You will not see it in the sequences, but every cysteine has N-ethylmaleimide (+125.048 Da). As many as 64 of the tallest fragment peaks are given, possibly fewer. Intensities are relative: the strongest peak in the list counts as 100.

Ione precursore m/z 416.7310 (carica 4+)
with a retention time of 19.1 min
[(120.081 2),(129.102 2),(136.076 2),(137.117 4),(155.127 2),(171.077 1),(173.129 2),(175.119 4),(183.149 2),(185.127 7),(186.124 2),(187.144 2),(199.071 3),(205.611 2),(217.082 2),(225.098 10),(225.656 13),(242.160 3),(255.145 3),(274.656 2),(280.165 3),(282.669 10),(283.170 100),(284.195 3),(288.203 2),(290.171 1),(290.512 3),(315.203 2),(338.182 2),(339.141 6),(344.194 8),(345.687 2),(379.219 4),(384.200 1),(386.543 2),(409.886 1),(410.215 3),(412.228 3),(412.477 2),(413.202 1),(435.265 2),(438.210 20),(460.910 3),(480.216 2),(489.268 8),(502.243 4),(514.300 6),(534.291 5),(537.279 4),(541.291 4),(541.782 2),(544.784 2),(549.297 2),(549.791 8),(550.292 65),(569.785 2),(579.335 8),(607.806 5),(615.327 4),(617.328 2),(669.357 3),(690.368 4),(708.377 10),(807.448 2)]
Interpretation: R[Label:13C(6)15N(4)]R[Label:13C(6)15N(4)]PEQPISDDR[Label:13C(6)15N(4)]VR[Label:13C(6)15N(4)]
Match confidence: 0.99
Competing matches: none
Modifications: a heavy SILAC label on R1, a heavy SILAC label on R2, a heavy SILAC label on R11 and a heavy SILAC label on R13
Chemical formula: C42[13C]24H114N10[15N]16O22
Precursor mass error: +1.0 ppm
Explained intensity: 57%
Backbone bonds with an ion: 7 of 12
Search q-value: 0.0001
Measured neutral mass: 1662.895 Da
Residues whose order the peaks leave open: R1-E4, P6-I7, S8-D9
Explained peaks: y1 (185.127), y2 (284.195), y3^2 (225.656), y4^2 (283.170), y6^2 (384.200), y8^2 (489.268), b4^2 (280.165), b5^2 (344.194), b9^2 (550.292), b10^2 (607.806), b11^3 (460.910), y4-NH3^2 (274.656), y9-NH3^2 (544.784), b9-H2O^2 (541.291), b9-NH3^2 (541.782), prec-H2O^4 (412.228), prec-NH3^4 (412.477), internal-PISD (413.202)

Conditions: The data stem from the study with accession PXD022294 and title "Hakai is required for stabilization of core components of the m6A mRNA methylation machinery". The specimen is from Drosophila melanogaster. Sample conditions: strain: S2R+; material: cells; silac mix: Hakai knockdown (heavy) vs lacZ control knockdown (light), forward. Proteolytic enzyme: trypsin. Mass spectrometer Q Exactive Plus, fragmentation HCD.